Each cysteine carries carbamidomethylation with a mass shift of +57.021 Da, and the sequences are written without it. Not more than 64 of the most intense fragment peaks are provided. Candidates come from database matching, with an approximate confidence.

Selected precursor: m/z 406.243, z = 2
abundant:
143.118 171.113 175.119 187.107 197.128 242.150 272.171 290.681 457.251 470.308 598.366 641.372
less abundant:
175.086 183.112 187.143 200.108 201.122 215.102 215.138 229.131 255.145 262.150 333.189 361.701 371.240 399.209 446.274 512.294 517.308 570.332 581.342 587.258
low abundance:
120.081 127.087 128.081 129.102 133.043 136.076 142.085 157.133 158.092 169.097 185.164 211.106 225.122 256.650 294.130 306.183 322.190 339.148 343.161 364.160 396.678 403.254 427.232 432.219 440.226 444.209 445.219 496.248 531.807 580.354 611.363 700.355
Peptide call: AVALPAGGR
Match confidence: near certain, 98%
Molecular formula: C35H62N12O10
Matched intensity: 33%
Bond coverage: 4 of 8
Peptide ends: one end was not made by the enzyme
Interpreted peaks: [(457.251, "y5"), (641.372, "y7"), (242.150, "b3"), (143.118, "a2"), (175.119, "y1"), (171.113, "b2"), (229.131, "y5(2+)"), (570.332, "y6"), (158.092, "y1-NH3"), (440.226, "y5-NH3")]

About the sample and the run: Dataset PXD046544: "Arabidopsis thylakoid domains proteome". The sample originates from Arabidopsis thaliana. The peptides result from digestion with trypsin. Acquired on Q Exactive with HCD.